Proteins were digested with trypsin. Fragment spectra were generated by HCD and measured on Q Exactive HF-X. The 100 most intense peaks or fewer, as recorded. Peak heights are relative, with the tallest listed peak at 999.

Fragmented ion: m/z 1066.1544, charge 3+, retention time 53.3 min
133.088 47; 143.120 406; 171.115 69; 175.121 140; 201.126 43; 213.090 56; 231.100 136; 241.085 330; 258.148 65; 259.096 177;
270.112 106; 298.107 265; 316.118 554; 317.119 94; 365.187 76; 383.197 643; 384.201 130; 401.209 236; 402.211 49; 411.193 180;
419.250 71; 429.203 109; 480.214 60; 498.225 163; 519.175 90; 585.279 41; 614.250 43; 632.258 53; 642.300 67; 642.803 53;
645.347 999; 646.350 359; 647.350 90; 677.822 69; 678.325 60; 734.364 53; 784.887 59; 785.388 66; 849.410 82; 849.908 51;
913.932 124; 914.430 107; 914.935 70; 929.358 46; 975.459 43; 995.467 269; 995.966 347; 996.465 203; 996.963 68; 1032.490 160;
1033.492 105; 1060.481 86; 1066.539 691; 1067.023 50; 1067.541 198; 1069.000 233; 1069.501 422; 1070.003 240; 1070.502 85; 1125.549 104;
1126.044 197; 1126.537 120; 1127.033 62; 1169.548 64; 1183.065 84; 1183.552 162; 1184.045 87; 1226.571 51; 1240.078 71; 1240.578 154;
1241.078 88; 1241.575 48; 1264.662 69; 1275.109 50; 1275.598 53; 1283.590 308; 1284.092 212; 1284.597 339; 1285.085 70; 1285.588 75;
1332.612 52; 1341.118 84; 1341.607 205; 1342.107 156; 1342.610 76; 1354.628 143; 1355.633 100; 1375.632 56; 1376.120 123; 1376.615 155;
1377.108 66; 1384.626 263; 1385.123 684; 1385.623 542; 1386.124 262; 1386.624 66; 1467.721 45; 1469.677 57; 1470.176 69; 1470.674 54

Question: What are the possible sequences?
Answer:
1. EEGISDSNDLFYEETLAGGHGTNDPEMLR (99%)

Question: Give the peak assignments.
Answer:
mz,ion
175.121,y(1)
419.250,y(3)
645.347,y(5)
975.459,y(8)
1032.490,y(9)
1169.548,y(10)
585.279,y(10)^2+
1226.571,y(11)
1283.590,y(12)
642.300,y(12)^2+
1354.628,y(13)
677.822,y(13)^2+
1467.721,y(14)
734.364,y(14)^2+
784.887,y(15)^2+
849.410,y(16)^2+
913.932,y(17)^2+
995.467,y(18)^2+
1069.000,y(19)^2+
1125.549,y(20)^2+
1183.065,y(21)^2+
1240.078,y(22)^2+
1341.118,y(24)^2+
1384.626,y(25)^2+
1469.677,y(27)^2+
259.096,b(2)
316.118,b(3)
429.203,b(4)
1375.632,y(25)-H2O^2+
1376.120,y(25)-NH3^2+
241.085,b(2)-H2O
298.107,b(3)-H2O
411.193,b(4)-H2O
498.225,b(5)-H2O
929.358,b(9)-H2O
231.100,a(2)
401.209,a(4)
1060.481,parent-NH3^3+
143.120,internal GI-CO
171.115,internal GI
201.126,internal IS
213.090,internal DP
258.148,internal GIS
317.119,b(3) 13C
402.211,a(4) 13C
642.803,y(12)^2+ 13C
646.350,y(5) 13C
647.350,y(5) 13C2
678.325,y(13)^2+ 13C
785.388,y(15)^2+ 13C
849.908,y(16)^2+ 13C
914.430,y(17)^2+ 13C
914.935,y(17)^2+ 13C2
995.966,y(18)^2+ 13C
996.465,y(18)^2+ 13C2
996.963,y(18)^2+ 13C3
1033.492,y(9) 13C
1069.501,y(19)^2+ 13C
1070.003,y(19)^2+ 13C2
1070.502,y(19)^2+ 13C3
1126.044,y(20)^2+ 13C
1126.537,y(20)^2+ 13C2
1127.033,y(20)^2+ 13C3
1240.578,y(22)^2+ 13C
1241.078,y(22)^2+ 13C2
1241.575,y(22)^2+ 13C3
1284.597,y(12) 13C
1355.633,y(13) 13C
1376.615,y(25)-NH3^2+ 13C
1377.108,y(25)-NH3^2+ 13C2
1385.123,y(25)^2+ 13C
1385.623,y(25)^2+ 13C2
1386.124,y(25)^2+ 13C3
1470.176,y(27)^2+ 13C
1470.674,y(27)^2+ 13C2

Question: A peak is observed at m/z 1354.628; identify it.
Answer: For m/z 1354.628, the assignment is y(13): the last 13 residues (AGGHGTNDPEMLR), charge 1+.

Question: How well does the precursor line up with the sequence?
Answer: That is an error of +14.9 ppm, since the calculated m/z is 1066.1386.

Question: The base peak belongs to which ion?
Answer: Ion: y(5). m/z: 645.347. Corresponds to the last 5 residues (PEMLR), charge 1+.